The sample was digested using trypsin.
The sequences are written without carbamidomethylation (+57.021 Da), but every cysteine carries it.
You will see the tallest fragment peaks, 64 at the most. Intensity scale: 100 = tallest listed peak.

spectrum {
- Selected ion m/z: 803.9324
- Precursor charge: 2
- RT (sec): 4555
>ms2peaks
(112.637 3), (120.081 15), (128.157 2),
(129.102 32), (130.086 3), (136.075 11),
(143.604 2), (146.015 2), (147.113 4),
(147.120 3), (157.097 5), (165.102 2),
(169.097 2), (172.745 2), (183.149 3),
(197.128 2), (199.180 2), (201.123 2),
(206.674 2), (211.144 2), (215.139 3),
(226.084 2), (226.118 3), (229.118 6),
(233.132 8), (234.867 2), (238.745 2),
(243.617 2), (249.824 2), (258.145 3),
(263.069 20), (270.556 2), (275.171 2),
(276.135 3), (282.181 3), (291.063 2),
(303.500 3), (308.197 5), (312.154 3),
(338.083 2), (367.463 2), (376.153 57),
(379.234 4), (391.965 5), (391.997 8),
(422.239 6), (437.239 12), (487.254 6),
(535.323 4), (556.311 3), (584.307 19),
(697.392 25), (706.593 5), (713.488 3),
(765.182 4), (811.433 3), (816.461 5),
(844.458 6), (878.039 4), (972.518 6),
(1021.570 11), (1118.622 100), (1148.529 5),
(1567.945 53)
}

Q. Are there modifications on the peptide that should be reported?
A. Yes, the peptide has oxidation on M3.

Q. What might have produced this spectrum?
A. {"IDM[Oxidation]LPPIEFIFQK": 0.99}

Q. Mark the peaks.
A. 1118.622 = y9, 376.153 = b3, 129.102 = y1-H2O, 697.392 = int. PPIEFI, 263.069 = int. DM[Oxidation], 584.307 = int. PPIEF, 120.081 = immonium F, 437.239 = int. PPIE, 1021.570 = y8, 229.118 = b2, 487.254 = int. PIEF, 422.239 = y3, 308.197 = int. LPP, 535.323 = y4, 147.113 = y1, 811.433 = y6, 276.135 = int. FQ, 312.154 = b3-CH4SO, 183.149 = int. LP-CO, 130.086 = y1-NH3, 258.145 = y2-NH3, 211.144 = int. LP, 201.123 = a2, 275.171 = y2